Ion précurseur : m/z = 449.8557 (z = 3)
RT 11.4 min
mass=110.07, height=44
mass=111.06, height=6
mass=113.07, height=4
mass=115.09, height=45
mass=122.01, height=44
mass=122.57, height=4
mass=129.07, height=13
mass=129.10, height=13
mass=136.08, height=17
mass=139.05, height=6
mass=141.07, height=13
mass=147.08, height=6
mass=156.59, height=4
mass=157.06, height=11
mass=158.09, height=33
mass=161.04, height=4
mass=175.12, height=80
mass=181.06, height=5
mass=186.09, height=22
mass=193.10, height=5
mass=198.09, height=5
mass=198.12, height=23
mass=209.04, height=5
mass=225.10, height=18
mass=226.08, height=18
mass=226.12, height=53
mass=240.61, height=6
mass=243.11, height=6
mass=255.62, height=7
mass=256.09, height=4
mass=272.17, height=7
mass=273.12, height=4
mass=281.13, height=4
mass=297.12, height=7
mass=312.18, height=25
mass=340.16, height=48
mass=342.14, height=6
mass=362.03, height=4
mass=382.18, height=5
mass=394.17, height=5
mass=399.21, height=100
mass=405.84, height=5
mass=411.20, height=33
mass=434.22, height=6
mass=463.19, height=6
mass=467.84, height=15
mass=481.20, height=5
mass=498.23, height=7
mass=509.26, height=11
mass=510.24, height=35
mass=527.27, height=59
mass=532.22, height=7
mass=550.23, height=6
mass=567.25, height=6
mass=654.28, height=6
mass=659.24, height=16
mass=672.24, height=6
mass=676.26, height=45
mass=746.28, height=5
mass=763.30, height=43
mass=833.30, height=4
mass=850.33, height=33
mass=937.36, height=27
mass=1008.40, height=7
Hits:
- PQNASSSC[Methylthio]QSHR	99%
PTMs: methylthio (MMTS) blocking on C8
Elemental formula: C50H82N20O20S2
Calculated mass: 1346.5456 Da
Precursor mass error: -0.2 ppm
Explained intensity: 72%
Cleavages seen: 10 of 11
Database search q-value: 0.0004
Source protein: Filaggrin-2 (FLG2, Q5D862)
Position in protein: 291-302
Species: Homo sapiens
Stretches of unproven order: P1-Q2
Interpreted peaks:
ion	m/z
y3	399.21
y1	175.12
y4	527.27
b2	226.12
b3	340.16
y5	676.26
imm H	110.07
y6	763.30
y4-NH3	510.24
b4	411.20
y1-NH3	158.09
y7	850.33
y8	937.36
y2	312.18
a2	198.12
NA internal	186.09
SH internal	225.10
y5-NH3	659.24
y4-H2O	509.26
y4-NH3(2+)	255.62
b5	498.23
y9	1008.40
b7-H2O	654.28
b6-H2O	567.25
QN internal	243.11
y3-NH3	382.18
b4-NH3	394.17
b5-NH3	481.20
y6-NH3	746.28
NAS internal	273.12
y7-NH3	833.30
y2(2+)	156.59

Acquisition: The study's record names Caenorhabditis elegans and Homo sapiens. The sample: strain: HEK293; material: cells; genotype: HA::AdipoR2 stable expression; extract: anti-HA immunoprecipitate; method: Q Exactive HF, HCD. Protease: trypsin. Fragment ions were generated by HCD.